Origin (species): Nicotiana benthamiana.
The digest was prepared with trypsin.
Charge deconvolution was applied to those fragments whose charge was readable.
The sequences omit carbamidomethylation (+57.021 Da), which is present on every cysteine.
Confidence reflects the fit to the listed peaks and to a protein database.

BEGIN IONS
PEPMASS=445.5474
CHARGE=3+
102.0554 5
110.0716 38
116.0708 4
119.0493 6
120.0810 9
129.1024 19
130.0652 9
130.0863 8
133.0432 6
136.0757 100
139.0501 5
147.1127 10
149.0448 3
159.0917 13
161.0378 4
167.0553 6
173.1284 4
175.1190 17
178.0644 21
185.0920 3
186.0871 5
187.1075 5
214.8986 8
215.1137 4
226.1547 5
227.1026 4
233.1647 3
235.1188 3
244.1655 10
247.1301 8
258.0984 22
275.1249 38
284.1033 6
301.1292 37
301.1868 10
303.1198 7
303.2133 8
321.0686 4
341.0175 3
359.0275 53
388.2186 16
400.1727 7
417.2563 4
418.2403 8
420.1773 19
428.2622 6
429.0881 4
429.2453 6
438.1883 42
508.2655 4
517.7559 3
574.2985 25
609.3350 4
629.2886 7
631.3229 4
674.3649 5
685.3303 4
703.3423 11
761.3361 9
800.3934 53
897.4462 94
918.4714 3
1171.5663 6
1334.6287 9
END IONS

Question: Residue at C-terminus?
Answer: That is lysine (K).

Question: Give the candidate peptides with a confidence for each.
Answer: YHHPPEWSGPK [confident]

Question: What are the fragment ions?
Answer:
147.1127 y_1
244.1655 y_2
301.1868 y_3
388.2186 y_4
574.2985 y_5
703.3423 y_6
800.3934 y_7
897.4462 y_8
517.7559 y_9²⁺
1171.5663 y_10
301.1292 b_2
438.1883 b_3
761.3361 b_6
129.1024 y_1-H2O
130.0863 y_1-NH3
226.1547 y_2-H2O
685.3303 y_6-H2O
420.1773 b_3-H2O
1334.6287 parent
227.1026 PE internal
235.1188 HP internal
247.1301 HH-CO internal
275.1249 HH internal
102.0554 imm(E)
110.0716 imm(H)
136.0757 imm(Y)
159.0917 imm(W)